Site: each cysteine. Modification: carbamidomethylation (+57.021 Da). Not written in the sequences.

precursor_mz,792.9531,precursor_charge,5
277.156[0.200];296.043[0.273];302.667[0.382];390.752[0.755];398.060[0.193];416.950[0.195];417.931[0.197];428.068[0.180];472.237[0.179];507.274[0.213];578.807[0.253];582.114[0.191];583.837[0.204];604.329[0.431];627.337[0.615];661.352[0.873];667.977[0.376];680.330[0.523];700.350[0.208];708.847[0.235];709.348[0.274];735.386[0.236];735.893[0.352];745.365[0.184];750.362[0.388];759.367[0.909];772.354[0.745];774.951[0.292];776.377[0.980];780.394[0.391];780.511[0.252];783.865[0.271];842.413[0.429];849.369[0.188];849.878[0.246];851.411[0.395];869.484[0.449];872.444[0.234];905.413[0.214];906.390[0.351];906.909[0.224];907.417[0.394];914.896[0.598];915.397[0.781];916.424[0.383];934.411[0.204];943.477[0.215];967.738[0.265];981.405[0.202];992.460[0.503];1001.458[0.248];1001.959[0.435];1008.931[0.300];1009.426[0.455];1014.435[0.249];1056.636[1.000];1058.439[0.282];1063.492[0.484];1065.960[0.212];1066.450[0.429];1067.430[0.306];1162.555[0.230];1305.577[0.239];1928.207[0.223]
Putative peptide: VIEKDASEASKEETPSENGMNNGDHEVASEDGPSSVSK
ID confidence: 90%
PTMs: none; Chemical formula: C159H254N46O70S; Theoretical neutral mass: 3959.7451 Da; Error: -4.0 ppm; Share of listed intensity explained: 55%; Bonds covered: 18 of 37; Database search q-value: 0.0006; Neutral mass: 3959.729 Da
Fragment matches:
y6++	302.67
b9++	472.24
y5	507.27
y6	604.33
y7	661.35
b19+++	667.98
b13++	708.85
b13++ iso1	709.35
b14-H2O++	750.36
b14++	759.37
y15++	772.35
y8	776.38
b16-H2O++	842.41
y17-NH3++	849.37
y17-NH3++ iso1	849.88
b16++	851.41
b8	872.44
y9	905.41
y18-NH3++	906.39
b17-NH3++	907.42
y18++	914.90
y18++ iso1	915.40
b9	943.48
y10	992.46
b19++	1001.46
b19++ iso1	1001.96
y20++	1008.93
y20++ iso1	1009.43
y11	1063.49
y21++	1065.96
y12	1162.56

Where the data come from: Peptides were generated by digestion with trypsin. Instrument = Q Exactive.